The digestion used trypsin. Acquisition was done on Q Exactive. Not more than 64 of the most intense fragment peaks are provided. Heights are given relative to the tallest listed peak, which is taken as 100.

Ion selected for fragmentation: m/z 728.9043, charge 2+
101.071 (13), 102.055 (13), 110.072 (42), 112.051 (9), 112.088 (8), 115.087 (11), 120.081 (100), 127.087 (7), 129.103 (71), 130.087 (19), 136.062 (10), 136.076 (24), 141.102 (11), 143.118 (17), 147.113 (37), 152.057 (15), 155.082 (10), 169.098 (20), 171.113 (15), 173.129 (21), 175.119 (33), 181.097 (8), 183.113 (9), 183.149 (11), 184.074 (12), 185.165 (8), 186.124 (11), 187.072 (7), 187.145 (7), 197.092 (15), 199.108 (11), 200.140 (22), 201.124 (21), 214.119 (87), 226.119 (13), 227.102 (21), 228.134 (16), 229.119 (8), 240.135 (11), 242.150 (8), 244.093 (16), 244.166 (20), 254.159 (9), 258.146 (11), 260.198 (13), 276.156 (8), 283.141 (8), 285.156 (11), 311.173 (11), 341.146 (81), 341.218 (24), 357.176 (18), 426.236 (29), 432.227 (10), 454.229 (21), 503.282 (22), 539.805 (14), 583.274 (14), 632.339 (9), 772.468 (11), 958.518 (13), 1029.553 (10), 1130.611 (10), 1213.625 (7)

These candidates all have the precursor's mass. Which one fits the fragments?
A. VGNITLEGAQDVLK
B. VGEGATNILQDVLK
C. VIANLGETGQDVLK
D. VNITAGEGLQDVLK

Pick D, VNITAGEGLQDVLK. Matching b and y ions: 2 for A, 2 for B, 2 for C and 7 for D.

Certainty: confident
Assignments:
y1	147.11
y2	260.20
y7	772.47
y9	958.52
y10	1029.55
y11	1130.61
b2	214.12
y1-H2O	129.10
y1-NH3	130.09
b2-NH3	197.09
a2	186.12
immonium Q	101.07
immonium E	102.06